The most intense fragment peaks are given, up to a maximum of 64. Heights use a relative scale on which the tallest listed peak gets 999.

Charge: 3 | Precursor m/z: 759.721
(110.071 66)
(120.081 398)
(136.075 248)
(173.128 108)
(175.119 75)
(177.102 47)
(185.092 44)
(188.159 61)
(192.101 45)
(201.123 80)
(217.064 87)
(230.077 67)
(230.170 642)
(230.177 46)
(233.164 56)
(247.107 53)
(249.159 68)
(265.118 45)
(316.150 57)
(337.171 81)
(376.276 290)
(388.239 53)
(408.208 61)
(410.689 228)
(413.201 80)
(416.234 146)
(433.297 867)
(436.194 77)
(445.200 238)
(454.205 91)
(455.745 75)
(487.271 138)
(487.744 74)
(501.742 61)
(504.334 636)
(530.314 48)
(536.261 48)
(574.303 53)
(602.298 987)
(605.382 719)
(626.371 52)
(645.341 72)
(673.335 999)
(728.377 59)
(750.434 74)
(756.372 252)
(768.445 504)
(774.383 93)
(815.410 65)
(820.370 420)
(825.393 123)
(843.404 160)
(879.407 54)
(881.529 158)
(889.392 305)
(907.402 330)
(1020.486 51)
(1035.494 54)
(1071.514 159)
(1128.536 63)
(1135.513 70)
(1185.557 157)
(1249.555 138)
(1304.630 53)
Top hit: (+229.16)-GEADAM(+15.99)SLDGGFIYTAGK(+229.16), probability 65%; or (+229.16)-GEADAM(+15.99)SLDGGFLYTAGK(+229.16), probability 30%
Peaks accounted for, assuming the first:
376.276  y1 +K(+229.16)
433.297  y2 +G
504.334  y3 +A
605.382  y4 +T
768.445  y5 +Y
881.529  y6 +I
416.234  b2 +(+229.16)-GE
487.271  b3 +A
602.298  b4 +D
673.335  b5 +A
820.370  b6 +M(+15.99)
907.402  b7 +S
1020.486  b8 +L
1135.513  b9 +D
1249.555  b11 +GG
750.434  y5-H2O
756.372  b6-CH4SO
843.404  b7-CH4SO
889.392  b7-H2O
1071.514  b9-CH4SO
1128.536  b10-CH4SO
1185.557  b11-CH4SO
388.239  a2
574.303  a4
645.341  a5
879.407  a7
173.128  int SL-CO
201.123  int SL
230.077  int DGG
247.107  int YT-H2O
265.118  int YT
316.150  int SLD
120.081  immonium F
136.075  immonium Y
230.170  cleaved tag

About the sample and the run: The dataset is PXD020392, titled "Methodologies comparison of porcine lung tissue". This one is from Sus scrofa domesticus. Proteolytic enzyme: trypsin. Spectra were acquired by HCD fragmentation; the instrument was Orbitrap Fusion Lumos.